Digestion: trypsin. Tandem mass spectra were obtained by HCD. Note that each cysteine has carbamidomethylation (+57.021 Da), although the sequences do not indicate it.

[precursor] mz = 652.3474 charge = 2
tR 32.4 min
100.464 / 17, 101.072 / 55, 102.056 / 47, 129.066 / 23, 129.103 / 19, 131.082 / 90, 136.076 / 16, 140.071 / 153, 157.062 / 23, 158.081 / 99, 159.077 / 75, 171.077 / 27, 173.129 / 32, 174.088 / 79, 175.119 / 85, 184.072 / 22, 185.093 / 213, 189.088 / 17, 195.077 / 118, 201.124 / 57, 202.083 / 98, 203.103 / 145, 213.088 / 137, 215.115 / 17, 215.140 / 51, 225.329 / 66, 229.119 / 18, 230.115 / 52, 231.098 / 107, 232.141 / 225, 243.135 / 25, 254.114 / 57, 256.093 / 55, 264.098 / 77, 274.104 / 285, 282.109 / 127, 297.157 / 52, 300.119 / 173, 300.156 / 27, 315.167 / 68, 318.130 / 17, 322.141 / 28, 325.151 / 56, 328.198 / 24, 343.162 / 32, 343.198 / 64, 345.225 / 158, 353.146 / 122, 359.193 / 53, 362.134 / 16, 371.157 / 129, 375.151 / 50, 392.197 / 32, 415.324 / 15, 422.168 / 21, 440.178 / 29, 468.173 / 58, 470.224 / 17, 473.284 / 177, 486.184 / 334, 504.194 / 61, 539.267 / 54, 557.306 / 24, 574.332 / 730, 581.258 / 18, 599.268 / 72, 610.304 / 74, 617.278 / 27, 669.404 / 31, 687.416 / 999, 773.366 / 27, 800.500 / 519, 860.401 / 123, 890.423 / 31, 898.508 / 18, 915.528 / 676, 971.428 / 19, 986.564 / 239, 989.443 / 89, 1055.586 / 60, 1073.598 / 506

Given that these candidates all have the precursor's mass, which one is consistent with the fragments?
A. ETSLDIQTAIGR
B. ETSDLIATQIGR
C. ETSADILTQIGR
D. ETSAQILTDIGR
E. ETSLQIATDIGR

Choose C, ETSADILTQIGR.

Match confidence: confident
Annotated peaks: y1 175.119, y2 232.141, y3 345.225, y4 473.284, y5 574.332, y6 687.416, y7 800.500, y8 915.528, y9 986.564, y10 1073.598, b2 231.098, b3 318.130, b5 504.194, b6 617.278, y2-NH3 215.115, y3-NH3 328.198, y5-NH3 557.306, y6-H2O 669.404, y8-NH3 898.508, y10-H2O 1055.586, b2-H2O 213.088, b3-H2O 300.119, b4-H2O 371.157, b5-H2O 486.184, b6-H2O 599.268, a1 102.056, a2 203.103, int. SA-CO 131.082, int. SA 159.077, int. TS-H2O 171.077, int. TS 189.088, int. DI-CO 201.124, int. LT 215.140, int. DI 229.119, int. TQ 230.115, int. SAD-H2O 256.093, int. SAD 274.104, int. ADI 300.156, int. LTQ 343.198, int. TSAD 375.151, immonium Q 101.072